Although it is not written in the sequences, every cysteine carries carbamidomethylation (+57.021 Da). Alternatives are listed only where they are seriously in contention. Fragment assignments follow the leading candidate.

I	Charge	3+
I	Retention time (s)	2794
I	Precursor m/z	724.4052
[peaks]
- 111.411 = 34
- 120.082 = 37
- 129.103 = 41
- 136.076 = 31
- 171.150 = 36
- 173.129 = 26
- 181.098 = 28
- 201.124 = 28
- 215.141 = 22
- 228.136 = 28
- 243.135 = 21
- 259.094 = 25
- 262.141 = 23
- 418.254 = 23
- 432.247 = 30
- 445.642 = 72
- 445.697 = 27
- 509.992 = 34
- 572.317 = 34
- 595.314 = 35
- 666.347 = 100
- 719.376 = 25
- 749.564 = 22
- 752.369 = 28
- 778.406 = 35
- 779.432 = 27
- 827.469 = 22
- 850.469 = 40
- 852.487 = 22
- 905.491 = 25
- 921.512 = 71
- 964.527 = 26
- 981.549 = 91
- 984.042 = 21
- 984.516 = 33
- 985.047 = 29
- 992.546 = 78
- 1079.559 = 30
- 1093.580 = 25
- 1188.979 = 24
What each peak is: y1-H2O 129.103, immonium Y 136.076, internal-IN 228.136, y2 262.141, y4 432.247, y5 595.314, y6 666.347, y7 779.432, y8 850.469, y9 921.512, b8-NH3 964.527, b8 981.549, y10 992.546, y11 1093.580
Assignment: (carb)-NVLRVINEPTAAALAYGLDK [probable, 90%]
Mods: carbamylation on the N-terminus
Theoretical neutral mass: 2170.1746 Da
Share of listed intensity explained: 46%
Backbone bonds with an ion: 10 of 19
Measured neutral mass: 2170.194 Da

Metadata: Material from Homo sapiens was analysed. Ion dissociation was performed by HCD.